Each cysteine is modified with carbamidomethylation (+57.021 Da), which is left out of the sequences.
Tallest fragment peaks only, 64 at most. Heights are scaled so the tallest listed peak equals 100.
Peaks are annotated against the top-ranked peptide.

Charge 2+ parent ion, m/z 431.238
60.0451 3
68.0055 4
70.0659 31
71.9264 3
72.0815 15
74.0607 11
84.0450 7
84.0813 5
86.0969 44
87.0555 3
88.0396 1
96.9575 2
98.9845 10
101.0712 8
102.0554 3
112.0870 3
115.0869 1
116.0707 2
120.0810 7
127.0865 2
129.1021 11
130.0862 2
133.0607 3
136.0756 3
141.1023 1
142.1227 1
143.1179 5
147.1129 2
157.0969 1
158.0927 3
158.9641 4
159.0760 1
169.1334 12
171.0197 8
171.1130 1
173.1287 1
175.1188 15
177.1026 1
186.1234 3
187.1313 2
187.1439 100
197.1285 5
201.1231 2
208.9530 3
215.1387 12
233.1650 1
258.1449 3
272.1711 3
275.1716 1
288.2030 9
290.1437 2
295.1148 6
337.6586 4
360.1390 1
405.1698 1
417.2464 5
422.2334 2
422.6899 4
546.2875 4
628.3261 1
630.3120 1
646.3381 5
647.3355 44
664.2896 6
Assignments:
- y1, 175.1188
- y2, 288.2030
- y3, 417.2464
- y4, 546.2875
- y5, 647.3355
- b2, 215.1387
- y1-NH3, 158.0927
- y5-NH3, 630.3120
- b2-H2O, 197.1285
- a1, 74.0607
- a2, 187.1439
- precursor-H2O^2, 422.2334
- int. TEE, 360.1390
- immonium E-H2O, 84.0450
- immonium L/I, 86.0969
- immonium E, 102.0554
- immonium R-NH3, 112.0870
Top hit: TITEEIR
Estimated confidence: 98%
Close rivals: none
Formula: C36H64N10O14
Monoisotopic mass: 860.4603 Da
Intensity explained: 57%
Bond coverage: 5 of 6
Organism: Homo sapiens

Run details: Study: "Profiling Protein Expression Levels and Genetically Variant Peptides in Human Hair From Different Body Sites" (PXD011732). The material is from Homo sapiens. Proteins were digested with trypsin. The instrument was Q Exactive, and the fragmentation method was HCD.